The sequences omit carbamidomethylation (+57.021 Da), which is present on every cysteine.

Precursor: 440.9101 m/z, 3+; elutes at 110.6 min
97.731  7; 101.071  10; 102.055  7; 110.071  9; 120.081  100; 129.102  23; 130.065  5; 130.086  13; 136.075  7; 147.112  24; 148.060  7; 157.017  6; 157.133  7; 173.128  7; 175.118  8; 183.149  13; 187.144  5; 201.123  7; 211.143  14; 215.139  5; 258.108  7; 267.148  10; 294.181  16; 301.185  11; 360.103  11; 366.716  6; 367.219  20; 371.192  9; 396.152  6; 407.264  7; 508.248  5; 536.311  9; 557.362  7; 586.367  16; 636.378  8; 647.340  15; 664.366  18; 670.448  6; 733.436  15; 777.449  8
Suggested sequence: ISKQEAQELFK
How sure: near certain
Modified residues: none
Error: -0.0 ppm
Intensity explained: 55%
Bond coverage: 6 of 10
Labelled peaks:
mz,ion
120.081,Imm-F
147.112,y1
129.102,y1-H2O
664.366,y5
294.181,y2
647.340,y5-NH3
130.086,y1-NH3
101.071,Imm-Q
371.192,int QEL
536.311,y4
102.055,Imm-E
173.128,a2
201.123,b2
407.264,y3
258.108,int QE

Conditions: Sample from Mus musculus. The sample: material: whole brain; genotype: wild type (Grb2 fl/fl control). The digesting enzyme was trypsin. Fragmentation: HCD; instrument: Q Exactive Plus.